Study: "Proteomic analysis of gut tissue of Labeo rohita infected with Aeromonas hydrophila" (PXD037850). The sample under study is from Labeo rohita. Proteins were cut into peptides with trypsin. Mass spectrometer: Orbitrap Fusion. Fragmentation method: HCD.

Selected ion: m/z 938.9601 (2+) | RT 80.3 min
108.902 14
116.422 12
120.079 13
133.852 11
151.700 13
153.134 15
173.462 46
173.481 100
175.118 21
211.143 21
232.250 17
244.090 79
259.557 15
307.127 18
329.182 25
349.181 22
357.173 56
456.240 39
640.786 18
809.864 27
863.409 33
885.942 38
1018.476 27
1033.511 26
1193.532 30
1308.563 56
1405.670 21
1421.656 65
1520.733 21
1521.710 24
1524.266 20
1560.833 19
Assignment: DGAIVIDC[Carbamidomethyl]GINTIADSSR 90%
Elemental formula: C76H129N23O30S
Calculated mass: 1875.8996 Da
Precursor error: +3.2 ppm
Intensity explained: 47%
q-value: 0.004
Neutral mass: 1875.906 Da
Order taken from the database: D1-A3, G9-I10, N11-D15
Annotation: 175.118 is y1, 349.181 is y3, 863.409 is y8, 1033.511 is y10, 1193.532 is y11, 1308.563 is y12, 1421.656 is y13, 1520.733 is y14, 244.090 is b3, 357.173 is b4, 456.240 is b5